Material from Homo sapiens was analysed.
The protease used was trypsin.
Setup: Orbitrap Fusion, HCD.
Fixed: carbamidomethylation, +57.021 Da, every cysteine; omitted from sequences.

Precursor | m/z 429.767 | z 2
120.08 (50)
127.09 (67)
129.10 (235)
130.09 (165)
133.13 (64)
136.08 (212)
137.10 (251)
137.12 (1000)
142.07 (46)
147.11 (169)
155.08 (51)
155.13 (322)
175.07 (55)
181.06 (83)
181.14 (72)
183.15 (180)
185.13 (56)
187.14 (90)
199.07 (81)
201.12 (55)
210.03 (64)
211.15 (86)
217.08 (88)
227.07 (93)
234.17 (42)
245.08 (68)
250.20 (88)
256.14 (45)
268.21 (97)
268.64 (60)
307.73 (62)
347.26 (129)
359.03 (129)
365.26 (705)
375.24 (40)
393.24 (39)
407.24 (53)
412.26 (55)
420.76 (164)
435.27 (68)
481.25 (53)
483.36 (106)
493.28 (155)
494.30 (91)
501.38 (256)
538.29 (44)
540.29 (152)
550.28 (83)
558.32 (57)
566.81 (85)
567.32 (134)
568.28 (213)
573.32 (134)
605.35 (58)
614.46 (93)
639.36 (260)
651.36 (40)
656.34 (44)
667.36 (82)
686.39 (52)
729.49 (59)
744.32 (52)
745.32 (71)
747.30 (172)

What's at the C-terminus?
Lysine, symbol K.

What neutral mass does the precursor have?
(m/z − 1.00728) × 2 = 857.519 Da.

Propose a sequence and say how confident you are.
EDIK(+8.01)PLK(+8.01)
Estimated confidence: secure
Competing matches: none in contention

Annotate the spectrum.
y1 at 155.13 | y2 at 268.21 | y3 at 365.26 | y4 at 501.38 | y5 at 614.46 | y5++ at 307.73 | y6 at 729.49 | b2 at 245.08 | y1-H2O at 137.12 | y2-H2O at 250.20 | y3-H2O at 347.26 | y4-H2O at 483.36 | b2-H2O at 227.07 | b5-H2O at 573.32 | b6-H2O at 686.39 | a2 at 217.08 | precursor-H2O++ at 420.76

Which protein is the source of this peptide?
DNA topoisomerase 1 (TOP1, P11387), residues 131 to 137.

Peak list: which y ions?
y1, y2, y3, y4, y5 and y6.

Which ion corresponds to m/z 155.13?
m/z 155.13 is identified as y1, representing the last residue (K), charge 1+.